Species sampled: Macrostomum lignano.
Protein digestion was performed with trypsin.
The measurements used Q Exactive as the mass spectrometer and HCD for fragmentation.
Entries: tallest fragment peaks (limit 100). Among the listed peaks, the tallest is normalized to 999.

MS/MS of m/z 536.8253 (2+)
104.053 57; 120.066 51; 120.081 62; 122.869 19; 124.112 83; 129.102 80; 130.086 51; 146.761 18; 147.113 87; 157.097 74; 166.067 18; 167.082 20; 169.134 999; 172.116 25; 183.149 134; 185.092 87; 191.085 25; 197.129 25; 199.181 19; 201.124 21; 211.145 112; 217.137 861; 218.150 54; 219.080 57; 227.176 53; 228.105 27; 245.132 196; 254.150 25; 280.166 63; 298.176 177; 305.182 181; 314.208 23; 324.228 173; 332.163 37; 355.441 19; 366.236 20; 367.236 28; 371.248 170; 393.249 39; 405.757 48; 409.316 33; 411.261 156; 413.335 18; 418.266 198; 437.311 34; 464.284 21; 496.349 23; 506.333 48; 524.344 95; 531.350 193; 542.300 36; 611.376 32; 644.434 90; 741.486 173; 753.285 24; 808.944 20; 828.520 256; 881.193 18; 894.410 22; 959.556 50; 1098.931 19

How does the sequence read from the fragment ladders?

With m/z 536.8253 and charge 2+, the precursor has a neutral mass of 1071.636 Da.

y ladder from the C-terminus, baseline water + proton = 19.018:
y1 147.113: +128.095 = K
y2 218.150: +71.037 = A
y3 305.182: +87.032 = S
y4 418.266: +113.084 = L/I
y5 531.350: +113.084 = L/I
y6 644.434: +113.084 = L/I
y7 741.486: +97.052 = P
y8 828.520: +87.034 = S
y9 959.556: +131.036 = M
MH+ minus the last y ion: 113.09 = L/I

b ladder from the N-terminus, baseline proton = 1.007:
b2 245.132: +244.125 = a mass that would fit F + P, or L/I + M
b3 332.163: +87.031 = S
b5 542.300: +210.137 = a mass that would fit L/I + P

The matching sequence is IMSPILLSAK, which has a calculated mass of 1071.636 Da. Note that the steps do not separate L from I.

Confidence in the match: secure, 99%
Matched peaks: a2 (217.137) | y8 (828.520) | y4 (418.266) | b2 (245.132) | y5 (531.350) | y3 (305.182) | int(SPI) (298.176) | int(PIL) (324.228) | y7 (741.486) | y7++ (371.248) | int(SPIL) (411.261) | int(PI-CO) (183.149) | int(PI) (211.145) | int(PILLS) (524.344) | y6 (644.434) | int(SP) (185.092) | y1 (147.113) | y1-H2O (129.102) | int(SP-CO) (157.097) | int(SPI-H2O) (280.166) | int(MS) (219.080) | imm(M) (104.053) | y2 (218.150) | int(IL) (227.176) | y1-NH3 (130.086) | y9 (959.556) | y8-H2O++ (405.757) | b3 (332.163) | b5 (542.300) | int(PILL) (437.311) | int(MS-CO) (191.085) | y6-NH3++ (314.208) | y2-NH3 (201.124) | int(SP-H2O) (167.082) | int(IL-CO) (199.181)